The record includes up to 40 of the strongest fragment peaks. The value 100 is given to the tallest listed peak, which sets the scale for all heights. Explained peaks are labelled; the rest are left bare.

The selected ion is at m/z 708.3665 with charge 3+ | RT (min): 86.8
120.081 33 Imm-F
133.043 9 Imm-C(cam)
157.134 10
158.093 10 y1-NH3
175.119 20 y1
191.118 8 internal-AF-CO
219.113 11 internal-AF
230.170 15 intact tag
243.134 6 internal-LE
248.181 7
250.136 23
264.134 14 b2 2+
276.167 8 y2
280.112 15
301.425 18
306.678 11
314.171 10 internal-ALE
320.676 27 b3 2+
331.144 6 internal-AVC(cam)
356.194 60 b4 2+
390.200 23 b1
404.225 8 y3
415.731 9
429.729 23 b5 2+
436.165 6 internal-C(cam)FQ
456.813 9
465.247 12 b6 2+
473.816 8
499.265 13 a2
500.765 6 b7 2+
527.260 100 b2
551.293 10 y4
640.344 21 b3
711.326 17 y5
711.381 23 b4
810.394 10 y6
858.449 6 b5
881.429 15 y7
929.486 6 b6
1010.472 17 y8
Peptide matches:
- (tmt)-C(cam)HIAFAALEAVC(cam)FQTR | 0.99
Modifications: a TMT 6/10/11-plex tag on the N-terminus, carbamidomethylation on C1 and carbamidomethylation on C12; Intensity explained: 83%; Order not fixed by the main ion series: none

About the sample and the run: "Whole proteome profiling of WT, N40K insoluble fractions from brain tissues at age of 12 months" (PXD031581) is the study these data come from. Source organism: Mus musculus. The sample: run type: fraction series; material: hippocampus; time: 12 months of age; extract: RIPA-insoluble fraction (8 M urea, 2% SDS); tmt mix: wild type and N40K transgenic; fraction: 32. Digestion protease: trypsin. Mass spectrometer: Q Exactive HF. Fragmentation method: HCD.